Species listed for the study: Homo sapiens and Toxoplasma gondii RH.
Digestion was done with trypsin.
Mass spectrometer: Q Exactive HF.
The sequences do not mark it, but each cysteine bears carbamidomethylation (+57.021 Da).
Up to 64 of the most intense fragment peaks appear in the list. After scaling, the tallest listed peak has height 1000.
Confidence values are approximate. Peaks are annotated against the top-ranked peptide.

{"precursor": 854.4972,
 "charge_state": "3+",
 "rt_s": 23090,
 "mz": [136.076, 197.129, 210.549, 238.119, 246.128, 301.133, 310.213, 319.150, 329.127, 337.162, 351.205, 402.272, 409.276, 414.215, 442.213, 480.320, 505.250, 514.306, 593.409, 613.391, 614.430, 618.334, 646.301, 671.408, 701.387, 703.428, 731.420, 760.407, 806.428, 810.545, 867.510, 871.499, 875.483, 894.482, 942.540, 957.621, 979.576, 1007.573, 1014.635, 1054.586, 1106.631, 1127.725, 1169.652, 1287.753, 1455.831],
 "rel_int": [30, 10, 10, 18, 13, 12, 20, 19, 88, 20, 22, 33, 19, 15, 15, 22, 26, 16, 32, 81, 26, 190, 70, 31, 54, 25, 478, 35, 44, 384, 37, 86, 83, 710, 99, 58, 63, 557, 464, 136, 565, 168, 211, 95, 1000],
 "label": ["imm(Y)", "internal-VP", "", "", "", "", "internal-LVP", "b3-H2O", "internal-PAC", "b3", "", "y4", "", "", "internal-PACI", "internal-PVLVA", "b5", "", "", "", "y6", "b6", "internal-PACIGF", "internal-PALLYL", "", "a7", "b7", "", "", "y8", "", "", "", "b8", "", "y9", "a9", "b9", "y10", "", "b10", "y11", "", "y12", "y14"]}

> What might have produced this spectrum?
HAQPALLYLVPACIGFPVLVALAK - very strong